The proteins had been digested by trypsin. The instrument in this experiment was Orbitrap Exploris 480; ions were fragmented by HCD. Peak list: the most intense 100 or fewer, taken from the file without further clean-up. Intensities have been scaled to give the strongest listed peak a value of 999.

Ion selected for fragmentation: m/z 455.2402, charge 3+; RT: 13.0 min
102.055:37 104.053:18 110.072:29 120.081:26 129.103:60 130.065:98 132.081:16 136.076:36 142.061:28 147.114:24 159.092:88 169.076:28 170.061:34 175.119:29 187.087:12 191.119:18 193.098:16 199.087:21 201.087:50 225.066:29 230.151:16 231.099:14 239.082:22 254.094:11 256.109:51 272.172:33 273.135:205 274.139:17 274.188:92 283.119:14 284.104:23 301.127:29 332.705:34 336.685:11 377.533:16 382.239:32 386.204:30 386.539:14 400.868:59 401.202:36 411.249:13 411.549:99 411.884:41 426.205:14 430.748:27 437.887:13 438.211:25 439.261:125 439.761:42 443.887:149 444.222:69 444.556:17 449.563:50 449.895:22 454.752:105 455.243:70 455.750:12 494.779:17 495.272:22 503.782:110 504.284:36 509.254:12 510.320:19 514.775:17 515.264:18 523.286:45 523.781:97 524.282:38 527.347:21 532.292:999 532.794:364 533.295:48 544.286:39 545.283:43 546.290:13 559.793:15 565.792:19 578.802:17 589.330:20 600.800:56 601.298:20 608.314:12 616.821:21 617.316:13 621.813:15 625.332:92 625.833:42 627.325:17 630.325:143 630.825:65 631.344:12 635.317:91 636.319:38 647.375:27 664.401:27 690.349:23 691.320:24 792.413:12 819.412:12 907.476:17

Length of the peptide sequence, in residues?
11 residues in total.

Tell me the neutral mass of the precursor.
That works out to 1362.699 Da: (m/z − 1.00728) × 3.

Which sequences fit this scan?
NWGENVHVRPR - firm, 99%

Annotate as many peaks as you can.
175.119 (y1 +R); 272.172 (y2 +P); 527.347 (y4 +VR); 664.401 (y5 +H); 332.705 (y5++); 382.239 (y6++ +V); 439.261 (y7++ +N); 503.782 (y8++ +E); 532.292 (y9++ +G); 625.332 (y10++ +W); 301.127 (b2 +NW); 411.249 (y3-NH3); 510.320 (y4-NH3); 647.375 (y5-NH3); 430.748 (y7-NH3++); 494.779 (y8-H2O++); 495.272 (y8-NH3++); 523.286 (y9-H2O++); 523.781 (y9-NH3++); 616.821 (y10-NH3++); 283.119 (b2-H2O); 284.104 (b2-NH3); 273.135 (a2); 449.563 (parent-NH3+++); 102.055 (E immonium); 110.072 (H immonium); 159.092 (W immonium); 274.139 (a2 13C); 439.761 (y7++ 13C); 449.895 (parent-NH3+++ 13C); 504.284 (y8++ 13C); 524.282 (y9-NH3++ 13C); 532.794 (y9++ 13C); 533.295 (y9++ 13C2); 625.833 (y10++ 13C)

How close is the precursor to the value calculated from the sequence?
Calculated m/z 455.2374 implies an error of +6.0 ppm.